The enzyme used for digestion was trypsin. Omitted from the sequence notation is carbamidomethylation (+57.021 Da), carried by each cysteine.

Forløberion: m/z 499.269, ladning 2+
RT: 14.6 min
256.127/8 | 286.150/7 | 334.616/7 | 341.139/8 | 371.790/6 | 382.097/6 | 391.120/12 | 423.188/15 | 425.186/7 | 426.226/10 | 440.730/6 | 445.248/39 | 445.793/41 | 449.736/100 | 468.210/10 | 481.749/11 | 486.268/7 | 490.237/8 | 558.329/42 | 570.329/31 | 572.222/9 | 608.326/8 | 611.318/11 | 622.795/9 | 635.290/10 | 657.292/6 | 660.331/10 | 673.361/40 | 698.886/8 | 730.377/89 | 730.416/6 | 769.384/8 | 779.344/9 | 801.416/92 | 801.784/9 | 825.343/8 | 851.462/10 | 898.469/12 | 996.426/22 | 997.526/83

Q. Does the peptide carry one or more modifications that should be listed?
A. Negative.

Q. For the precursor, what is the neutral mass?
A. Take the m/z, subtract 1.00728, multiply what remains by 2, and you get 996.523 Da.

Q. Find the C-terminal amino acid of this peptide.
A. It is arginine (R).

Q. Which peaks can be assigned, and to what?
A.
440.73 → y10-H2O(2+)
445.25 → y5
449.74 → y10(2+)
558.33 → y6
673.36 → y7
730.38 → y8
801.42 → y9
898.47 → y10

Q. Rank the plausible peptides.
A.
  VPAGDIGVGGR [very strong]

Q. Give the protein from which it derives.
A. NADP-specific glutamate dehydrogenase (gdhA, P00370, Escherichia coli), residues 164 to 174.

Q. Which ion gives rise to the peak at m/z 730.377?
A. m/z 730.377 represents y8, namely the last 8 residues (GDIGVGGR), charge 1+.

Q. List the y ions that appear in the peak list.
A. y5, y6, y7, y8, y9 and y10.